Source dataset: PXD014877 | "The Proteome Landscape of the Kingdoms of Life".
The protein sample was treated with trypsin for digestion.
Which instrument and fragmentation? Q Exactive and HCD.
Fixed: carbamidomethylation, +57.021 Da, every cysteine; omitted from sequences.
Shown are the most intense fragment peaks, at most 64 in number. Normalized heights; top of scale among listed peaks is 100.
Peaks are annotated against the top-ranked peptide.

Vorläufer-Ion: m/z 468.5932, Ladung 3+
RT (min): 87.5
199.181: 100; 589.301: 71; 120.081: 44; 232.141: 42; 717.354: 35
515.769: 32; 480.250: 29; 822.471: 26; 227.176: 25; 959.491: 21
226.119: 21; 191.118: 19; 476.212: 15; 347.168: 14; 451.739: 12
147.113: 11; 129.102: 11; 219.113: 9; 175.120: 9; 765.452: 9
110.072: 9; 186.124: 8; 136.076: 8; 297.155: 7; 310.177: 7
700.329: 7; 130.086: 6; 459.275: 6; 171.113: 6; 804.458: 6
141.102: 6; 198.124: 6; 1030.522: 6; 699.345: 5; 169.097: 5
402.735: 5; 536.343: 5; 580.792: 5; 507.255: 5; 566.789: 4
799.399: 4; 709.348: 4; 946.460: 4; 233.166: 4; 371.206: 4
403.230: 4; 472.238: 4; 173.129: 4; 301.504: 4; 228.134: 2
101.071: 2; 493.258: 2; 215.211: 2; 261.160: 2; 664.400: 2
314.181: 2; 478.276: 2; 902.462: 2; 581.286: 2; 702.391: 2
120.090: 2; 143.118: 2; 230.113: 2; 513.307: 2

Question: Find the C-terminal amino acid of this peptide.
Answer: It is arginine (R).

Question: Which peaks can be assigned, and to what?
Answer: 101.071 is imm(Q), 120.081 is imm(F), 175.120 is y1+, 186.124 is int. GK, 199.181 is a2+, 227.176 is b2+, 232.141 is y2+, 233.166 is int. IF-CO, 261.160 is int. IF, 314.181 is int. QGK, 347.168 is y3+, 451.739 is y8++, 476.212 is y4+, 507.255 is y9-NH3++, 515.769 is y9++, 580.792 is y10-NH3++, 589.301 is y5+, 699.345 is y6-H2O+, 700.329 is y6-NH3+, 702.391 is prec++, 717.354 is y6+, 1030.522 is y9+

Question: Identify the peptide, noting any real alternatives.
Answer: LIFQGKQLEDGR
Match confidence: very strong, 99%

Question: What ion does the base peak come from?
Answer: The peak at m/z 199.181 belongs to a2+, i.e. the first 2 residues (LI), charge 1+, minus CO.